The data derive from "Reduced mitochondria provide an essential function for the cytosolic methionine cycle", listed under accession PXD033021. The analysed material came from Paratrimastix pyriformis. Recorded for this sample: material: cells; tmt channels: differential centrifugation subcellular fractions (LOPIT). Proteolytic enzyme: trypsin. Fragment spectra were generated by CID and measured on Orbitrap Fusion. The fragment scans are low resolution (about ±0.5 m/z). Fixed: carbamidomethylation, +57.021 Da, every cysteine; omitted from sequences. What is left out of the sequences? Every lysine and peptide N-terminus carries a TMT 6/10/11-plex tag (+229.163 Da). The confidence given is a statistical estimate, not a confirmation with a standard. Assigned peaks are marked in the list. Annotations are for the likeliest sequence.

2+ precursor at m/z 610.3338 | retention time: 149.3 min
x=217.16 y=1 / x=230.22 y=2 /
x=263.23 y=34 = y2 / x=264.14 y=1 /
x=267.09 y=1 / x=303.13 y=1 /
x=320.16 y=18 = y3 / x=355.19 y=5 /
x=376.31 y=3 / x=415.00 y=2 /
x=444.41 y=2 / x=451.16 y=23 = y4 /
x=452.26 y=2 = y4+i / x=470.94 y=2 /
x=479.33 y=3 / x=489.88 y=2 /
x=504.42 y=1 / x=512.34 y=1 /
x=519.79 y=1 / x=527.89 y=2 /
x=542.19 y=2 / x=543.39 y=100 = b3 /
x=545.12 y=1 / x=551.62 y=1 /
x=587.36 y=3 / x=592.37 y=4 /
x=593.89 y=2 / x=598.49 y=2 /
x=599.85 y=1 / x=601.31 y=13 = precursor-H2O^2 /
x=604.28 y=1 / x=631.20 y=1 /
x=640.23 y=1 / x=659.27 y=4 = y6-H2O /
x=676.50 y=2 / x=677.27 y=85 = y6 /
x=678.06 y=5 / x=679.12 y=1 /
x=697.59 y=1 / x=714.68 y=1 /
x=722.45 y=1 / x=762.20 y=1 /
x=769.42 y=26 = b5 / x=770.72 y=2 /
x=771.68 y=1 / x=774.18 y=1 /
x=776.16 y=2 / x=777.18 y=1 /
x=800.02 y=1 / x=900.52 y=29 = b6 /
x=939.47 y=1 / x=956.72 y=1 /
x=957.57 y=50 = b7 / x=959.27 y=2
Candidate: TLVPEMGPF
Chance of being right: 99%
PTMs: only the fixed ones; Explained intensity: 84%; Protein match: Uncharacterized protein (PAPYR_4673, A0ABQ8UJH8); Location: 558-566; Measured neutral mass: 1218.653 Da; Specificity: one end was not made by the enzyme